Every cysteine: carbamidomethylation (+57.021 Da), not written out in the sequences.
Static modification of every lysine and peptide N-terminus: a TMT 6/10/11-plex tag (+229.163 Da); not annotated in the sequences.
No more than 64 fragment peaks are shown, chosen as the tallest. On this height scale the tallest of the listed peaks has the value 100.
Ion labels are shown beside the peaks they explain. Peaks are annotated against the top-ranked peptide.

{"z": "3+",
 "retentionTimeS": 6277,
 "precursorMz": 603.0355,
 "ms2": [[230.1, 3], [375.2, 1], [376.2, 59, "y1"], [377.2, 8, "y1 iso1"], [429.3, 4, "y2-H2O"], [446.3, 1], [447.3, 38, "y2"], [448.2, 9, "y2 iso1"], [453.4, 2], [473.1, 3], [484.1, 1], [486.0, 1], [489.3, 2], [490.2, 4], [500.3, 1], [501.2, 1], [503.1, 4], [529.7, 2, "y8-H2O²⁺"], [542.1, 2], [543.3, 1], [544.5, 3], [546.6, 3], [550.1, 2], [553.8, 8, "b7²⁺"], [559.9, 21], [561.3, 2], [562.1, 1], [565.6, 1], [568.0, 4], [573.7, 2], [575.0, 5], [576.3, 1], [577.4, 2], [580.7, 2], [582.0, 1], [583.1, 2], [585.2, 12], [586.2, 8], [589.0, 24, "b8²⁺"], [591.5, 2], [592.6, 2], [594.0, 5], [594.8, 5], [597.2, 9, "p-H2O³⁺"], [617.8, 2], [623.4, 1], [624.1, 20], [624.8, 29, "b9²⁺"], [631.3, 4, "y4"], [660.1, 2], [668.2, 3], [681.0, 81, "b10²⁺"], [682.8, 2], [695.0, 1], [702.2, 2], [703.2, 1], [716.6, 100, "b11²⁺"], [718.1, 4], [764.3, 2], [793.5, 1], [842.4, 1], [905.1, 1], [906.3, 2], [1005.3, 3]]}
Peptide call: QIIFCTLAALAK
P(correct): 0.90
Lower-ranked matches: none
Molecular formula: C78[13C]8H145N17[15N]2O20S; Calculated mass: 1806.0843 Da; Mass error: +0.2 ppm; Backbone bonds with an ion: 5 of 11; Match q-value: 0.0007

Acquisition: This one is from Mus musculus. Proteolysis was carried out with trypsin. The peptide ions were fragmented by CID. MS2 resolution: low (0.5 m/z tolerance).